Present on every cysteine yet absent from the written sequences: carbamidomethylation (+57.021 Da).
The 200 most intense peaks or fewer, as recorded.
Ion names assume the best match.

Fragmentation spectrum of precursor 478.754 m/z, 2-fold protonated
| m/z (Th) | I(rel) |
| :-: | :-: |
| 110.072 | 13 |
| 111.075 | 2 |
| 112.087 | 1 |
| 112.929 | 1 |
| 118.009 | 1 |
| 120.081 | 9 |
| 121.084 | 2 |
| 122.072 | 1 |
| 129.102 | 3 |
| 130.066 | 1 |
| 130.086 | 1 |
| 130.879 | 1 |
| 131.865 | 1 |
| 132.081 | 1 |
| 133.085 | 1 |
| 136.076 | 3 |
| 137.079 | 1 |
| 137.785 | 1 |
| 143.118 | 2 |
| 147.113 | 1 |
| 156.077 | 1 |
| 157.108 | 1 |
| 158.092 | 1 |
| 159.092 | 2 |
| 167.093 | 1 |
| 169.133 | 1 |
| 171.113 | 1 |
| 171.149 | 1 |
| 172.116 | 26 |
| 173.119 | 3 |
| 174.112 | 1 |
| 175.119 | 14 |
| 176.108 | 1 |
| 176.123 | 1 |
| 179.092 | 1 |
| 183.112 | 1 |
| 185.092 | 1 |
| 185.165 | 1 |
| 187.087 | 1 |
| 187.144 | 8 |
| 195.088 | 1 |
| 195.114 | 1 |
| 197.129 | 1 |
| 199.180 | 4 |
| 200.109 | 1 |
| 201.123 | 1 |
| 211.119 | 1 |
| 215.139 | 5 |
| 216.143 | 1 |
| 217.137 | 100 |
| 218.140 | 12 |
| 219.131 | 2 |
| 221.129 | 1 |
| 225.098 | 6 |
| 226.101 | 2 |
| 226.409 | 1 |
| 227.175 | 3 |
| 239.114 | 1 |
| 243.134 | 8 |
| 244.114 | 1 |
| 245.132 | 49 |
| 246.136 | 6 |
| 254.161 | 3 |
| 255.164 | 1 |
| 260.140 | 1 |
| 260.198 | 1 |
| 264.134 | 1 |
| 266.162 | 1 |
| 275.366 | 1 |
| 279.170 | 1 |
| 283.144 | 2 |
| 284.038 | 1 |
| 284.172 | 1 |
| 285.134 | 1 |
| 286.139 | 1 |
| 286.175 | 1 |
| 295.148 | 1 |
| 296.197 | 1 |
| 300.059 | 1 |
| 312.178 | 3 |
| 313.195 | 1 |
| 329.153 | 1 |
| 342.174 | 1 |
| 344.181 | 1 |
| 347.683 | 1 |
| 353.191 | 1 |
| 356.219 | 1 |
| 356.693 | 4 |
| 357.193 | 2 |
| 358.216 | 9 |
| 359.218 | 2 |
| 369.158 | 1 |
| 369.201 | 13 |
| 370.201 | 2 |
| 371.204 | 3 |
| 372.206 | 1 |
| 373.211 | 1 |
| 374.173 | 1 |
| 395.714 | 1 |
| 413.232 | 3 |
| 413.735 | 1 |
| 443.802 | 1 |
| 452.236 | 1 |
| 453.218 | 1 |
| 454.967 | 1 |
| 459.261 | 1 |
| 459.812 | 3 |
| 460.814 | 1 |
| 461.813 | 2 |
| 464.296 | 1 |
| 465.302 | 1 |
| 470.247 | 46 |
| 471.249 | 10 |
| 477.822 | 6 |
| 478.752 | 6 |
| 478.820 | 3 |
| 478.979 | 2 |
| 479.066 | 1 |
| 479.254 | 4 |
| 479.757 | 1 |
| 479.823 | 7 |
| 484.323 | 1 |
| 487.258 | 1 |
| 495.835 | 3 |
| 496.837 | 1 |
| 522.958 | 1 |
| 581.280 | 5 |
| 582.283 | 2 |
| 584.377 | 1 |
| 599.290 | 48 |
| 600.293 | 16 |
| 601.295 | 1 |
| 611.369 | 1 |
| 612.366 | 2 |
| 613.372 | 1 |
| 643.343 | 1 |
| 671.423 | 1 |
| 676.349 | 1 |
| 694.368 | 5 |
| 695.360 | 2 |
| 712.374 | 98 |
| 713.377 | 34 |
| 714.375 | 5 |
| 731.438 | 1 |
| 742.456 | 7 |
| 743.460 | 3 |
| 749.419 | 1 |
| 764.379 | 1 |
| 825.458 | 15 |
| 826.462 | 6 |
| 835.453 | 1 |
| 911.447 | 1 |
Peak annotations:
imm H	110.072
imm H M+1	111.075
imm R-NH3	112.087
y1-H2O	157.108
y1-NH3	158.092
internal GH-CO	167.093
y1	175.119
y1 M+1	176.123
internal GH	195.088
internal LL-CO	199.180
internal LE-CO	215.139
internal LE-CO M+1	216.143
a2	217.137
a2 M+1	218.140
internal LL	227.175
internal LE	243.134
b2	245.132
b2 M+1	246.136
y2-NH3	295.148
y2	312.178
internal LET	344.181
y6-H2O++	347.683
internal LLE	356.219
y6++	356.693
y6++ M+1	357.193
b3	358.216
b3 M+1	359.218
y3	369.201
y3 M+1	370.201
y7++	413.232
y7++ M+1	413.735
y4-H2O	452.236
y4-NH3	453.218
a4	459.261
y4	470.247
y4 M+1	471.249
precursor++	478.752
b4	487.258
y5-H2O	581.280
y5-H2O M+1	582.283
y5	599.290
y5 M+1	600.293
y5 M+2	601.295
y6-H2O	694.368
y6	712.374
y6 M+1	713.377
y6 M+2	714.375
b7-H2O	764.379
y7	825.458
y7 M+1	826.462
What it could be:
1. MLLETGHR | high
Chemical formula: C40H69N13O12S
Backbone bonds with an ion: 7 of 7
Taxon: Homo sapiens
Observed mass: 955.493 Da
Stretches of unproven order: none

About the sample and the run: Material from Homo sapiens was analysed. Fragmentation: HCD.